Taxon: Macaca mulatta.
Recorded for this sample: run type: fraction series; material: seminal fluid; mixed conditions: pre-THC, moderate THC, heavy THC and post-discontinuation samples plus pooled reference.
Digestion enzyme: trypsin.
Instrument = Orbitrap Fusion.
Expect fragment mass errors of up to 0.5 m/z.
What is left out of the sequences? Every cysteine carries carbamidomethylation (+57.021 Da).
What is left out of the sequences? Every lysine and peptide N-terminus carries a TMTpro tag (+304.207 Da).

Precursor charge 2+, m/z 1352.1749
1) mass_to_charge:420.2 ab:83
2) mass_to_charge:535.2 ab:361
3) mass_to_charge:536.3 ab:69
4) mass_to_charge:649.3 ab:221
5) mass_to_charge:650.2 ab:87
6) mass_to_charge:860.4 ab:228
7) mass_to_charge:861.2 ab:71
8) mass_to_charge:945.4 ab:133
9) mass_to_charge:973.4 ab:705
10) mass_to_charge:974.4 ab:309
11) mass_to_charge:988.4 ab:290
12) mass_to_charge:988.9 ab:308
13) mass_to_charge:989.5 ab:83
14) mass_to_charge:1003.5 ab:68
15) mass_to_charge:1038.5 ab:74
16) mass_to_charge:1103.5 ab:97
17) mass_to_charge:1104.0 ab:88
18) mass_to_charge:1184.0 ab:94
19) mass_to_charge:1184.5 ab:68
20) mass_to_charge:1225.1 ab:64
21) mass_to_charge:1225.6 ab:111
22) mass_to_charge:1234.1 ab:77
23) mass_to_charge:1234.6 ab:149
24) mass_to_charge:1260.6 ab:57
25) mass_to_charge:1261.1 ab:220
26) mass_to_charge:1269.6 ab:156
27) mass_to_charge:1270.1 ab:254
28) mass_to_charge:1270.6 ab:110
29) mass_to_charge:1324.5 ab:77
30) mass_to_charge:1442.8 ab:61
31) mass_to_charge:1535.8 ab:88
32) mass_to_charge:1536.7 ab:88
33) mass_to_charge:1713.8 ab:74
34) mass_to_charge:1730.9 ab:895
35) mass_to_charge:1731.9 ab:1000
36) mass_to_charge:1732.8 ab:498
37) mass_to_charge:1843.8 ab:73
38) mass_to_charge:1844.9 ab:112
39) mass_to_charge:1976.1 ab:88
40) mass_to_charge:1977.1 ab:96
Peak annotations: 1324.5 [y11+] | 1536.7 [y13+ +LV] | 1730.9 [y15+ +PP] | 1843.8 [y16+ +L] | 420.2 [b1+ +D] | 535.2 [b2+ +D] | 649.3 [b3+ +N] | 860.4 [b5+ +PN] | 973.4 [b6+ +L] | 1535.8 [b11+] | 1976.1 [b15+] | 988.9 [b15++] | 1103.5 [b17++ +VM] | 1184.0 [b18++ +C] | 1234.1 [b19++ +T] | 1270.1 [b20++ +A] | 1713.8 [y15-NH3+] | 1225.1 [b19-H2O++] | 1260.6 [b20-H2O++] | 945.4 [a6+] | 536.3 [b2+ iso1] | 650.2 [b3+ iso1] | 861.2 [b5+ iso1] | 974.4 [b6+ iso1] | 1731.9 [y15+ iso1] | 1977.1 [b15+ iso1]
Ranking:
1. DDNPNLPPLVRPEVDVMCTAF (99%)
Molecular formula: C112[13C]7H188N28[15N]2O37S2
Monoisotopic mass: 2702.3369 Da
Precursor error: -0.6 ppm
Bonds covered: 13 of 20
Precursor neutral mass: 2702.335 Da
Residues whose order the peaks leave open: P4-N5, L9-V10, P12-D15, V16-M17